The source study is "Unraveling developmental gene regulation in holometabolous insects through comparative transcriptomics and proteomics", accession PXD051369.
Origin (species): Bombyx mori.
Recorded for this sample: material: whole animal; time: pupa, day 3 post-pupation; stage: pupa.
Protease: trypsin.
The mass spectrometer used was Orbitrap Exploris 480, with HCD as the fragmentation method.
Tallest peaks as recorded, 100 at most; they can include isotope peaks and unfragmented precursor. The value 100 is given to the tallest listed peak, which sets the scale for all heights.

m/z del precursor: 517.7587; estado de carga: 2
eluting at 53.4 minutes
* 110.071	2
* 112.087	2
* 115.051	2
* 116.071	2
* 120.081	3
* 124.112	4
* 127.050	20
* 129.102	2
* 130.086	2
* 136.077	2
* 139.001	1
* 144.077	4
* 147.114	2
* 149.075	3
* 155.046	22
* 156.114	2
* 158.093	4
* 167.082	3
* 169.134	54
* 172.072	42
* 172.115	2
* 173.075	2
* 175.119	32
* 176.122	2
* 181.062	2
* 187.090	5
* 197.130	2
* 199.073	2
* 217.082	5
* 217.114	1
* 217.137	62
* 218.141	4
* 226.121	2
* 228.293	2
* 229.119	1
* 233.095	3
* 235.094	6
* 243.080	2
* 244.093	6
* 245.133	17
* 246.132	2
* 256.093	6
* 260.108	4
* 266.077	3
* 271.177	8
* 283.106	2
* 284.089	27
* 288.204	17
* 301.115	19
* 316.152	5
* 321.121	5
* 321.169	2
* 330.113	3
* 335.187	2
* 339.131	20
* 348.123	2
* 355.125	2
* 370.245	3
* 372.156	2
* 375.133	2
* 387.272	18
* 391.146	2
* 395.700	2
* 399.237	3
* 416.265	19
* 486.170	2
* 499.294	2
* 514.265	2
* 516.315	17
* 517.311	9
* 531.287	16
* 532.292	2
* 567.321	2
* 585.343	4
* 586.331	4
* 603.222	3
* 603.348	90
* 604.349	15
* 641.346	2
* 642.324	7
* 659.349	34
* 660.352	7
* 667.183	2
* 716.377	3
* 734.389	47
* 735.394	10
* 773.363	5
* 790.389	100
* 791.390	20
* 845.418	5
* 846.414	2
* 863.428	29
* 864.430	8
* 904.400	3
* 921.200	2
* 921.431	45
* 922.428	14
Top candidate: IMMQDQLR
Conf.: 99%
Runners-up: none in contention
PTMs: none | Elemental formula: C42H75N13O13S2 | Theoretical neutral mass: 1033.5049 Da | Precursor mass error: -2.0 ppm | Matched intensity: 43% | Cleavages seen: 7 of 7 | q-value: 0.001 | From protein: Uncharacterized protein (A0A8R1WMI8) | Taxon: Bombyx mori | Neutral mass: 1033.503 Da | Stretches of unproven order: none
Fragment annotation: 175.119 -> y1; 288.204 -> y2; 416.265 -> y3; 531.287 -> y4; 659.349 -> y5; 790.389 -> y6; 395.700 -> y6++; 921.431 -> y7; 245.133 -> b2; 158.093 -> y1-NH3; 271.177 -> y2-NH3; 399.237 -> y3-NH3; 514.265 -> y4-NH3; 642.324 -> y5-NH3; 321.169 -> y5-H2O++; 773.363 -> y6-NH3; 904.400 -> y7-NH3; 217.137 -> a2; 244.093 -> internal QD; 260.108 -> internal MQ; 375.133 -> internal MQD; 391.146 -> internal MMQ; 112.087 -> R-NH3 immonium; 176.122 -> y1 isotope; 218.141 -> a2 isotope; 532.292 -> y4 isotope; 660.352 -> y5 isotope; 791.390 -> y6 isotope; 922.428 -> y7 isotope
Probably mixed in: GNEMSEVLR (2+), giving 172.072 -> b2; 301.115 -> b3; 387.272 -> y3; 516.315 -> y4; 603.348 -> y5; 734.389 -> y6; 863.428 -> y7